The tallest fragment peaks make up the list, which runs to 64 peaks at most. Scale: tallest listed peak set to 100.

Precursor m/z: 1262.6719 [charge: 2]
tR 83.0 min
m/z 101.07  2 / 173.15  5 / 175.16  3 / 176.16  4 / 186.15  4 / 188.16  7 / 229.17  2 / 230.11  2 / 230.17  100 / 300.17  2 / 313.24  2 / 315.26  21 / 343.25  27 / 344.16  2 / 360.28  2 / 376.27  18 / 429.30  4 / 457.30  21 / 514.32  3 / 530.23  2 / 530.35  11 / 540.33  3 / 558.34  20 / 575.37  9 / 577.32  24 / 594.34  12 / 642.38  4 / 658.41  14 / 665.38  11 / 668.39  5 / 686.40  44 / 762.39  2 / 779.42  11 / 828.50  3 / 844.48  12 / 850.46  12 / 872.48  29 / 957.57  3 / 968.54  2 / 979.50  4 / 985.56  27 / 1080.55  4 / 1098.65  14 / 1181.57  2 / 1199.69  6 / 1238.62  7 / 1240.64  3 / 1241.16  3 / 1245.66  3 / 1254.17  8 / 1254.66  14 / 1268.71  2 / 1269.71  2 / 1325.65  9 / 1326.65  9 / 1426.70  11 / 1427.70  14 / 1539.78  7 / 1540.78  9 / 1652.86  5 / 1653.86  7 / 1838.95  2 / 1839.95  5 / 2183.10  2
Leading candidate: (tmt)-INTQWLLTSGTTEANAW(diox)K(tmt)
Probability correct: 0.90
Modified residues: a TMT 6/10/11-plex tag on the N-terminus, dioxidation on W17 and a TMT 6/10/11-plex tag on K18 | Precursor mass error: -3.3 ppm | Matched intensity: 91% | Cleavages seen: 16 of 17 | Protein: Streptavidin (P22629) | Residues: 128-145 | Taxon: Streptomyces avidinii | Precursor neutral mass: 2523.329 Da
What each peak is:
cleaved tag	230.17
b4	686.40
b5	872.48
b1	343.25
b6	985.56
y2-NH3	577.32
b2	457.30
a1	315.26
b3	558.34
y1	376.27
a4	658.41
parent-NH3++ M+1	1254.66
y11 M+1	1427.70
b7	1098.65
y5	850.46
y2	594.34
a5	844.48
a3	530.35
y3	665.38
y4	779.42
y11	1426.70
y12 M+1	1540.78
y10 M+1	1326.65
y10	1325.65
parent-NH3++	1254.17
y12	1539.78
y9	1238.62
y13 M+1	1653.86
b8	1199.69
b4-H2O	668.39
y14 M+1	1839.95
y13	1652.86
y7	1080.55
y6	979.50
a2	429.30
a6	957.57
b3-H2O	540.33
y14	1838.95
int TQ	230.11
int NTQW	530.23
imm(Q)	101.07
int NTQ	344.16
y4-NH3	762.39
b6-NH3	968.54
int WL	300.17
b9-NH3	1269.71
b9-H2O	1268.71

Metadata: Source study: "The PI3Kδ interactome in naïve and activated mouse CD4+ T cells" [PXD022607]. The specimen is from Mus musculus. Conditions of this sample: material: CD4+ T cell blasts; extract: streptavidin affinity purification; mixed: p110δ-AviTag vs control pull-down, unstimulated vs TCR-stimulated. Digest: trypsin. The spectra come from Q Exactive Plus, and fragmentation was by HCD.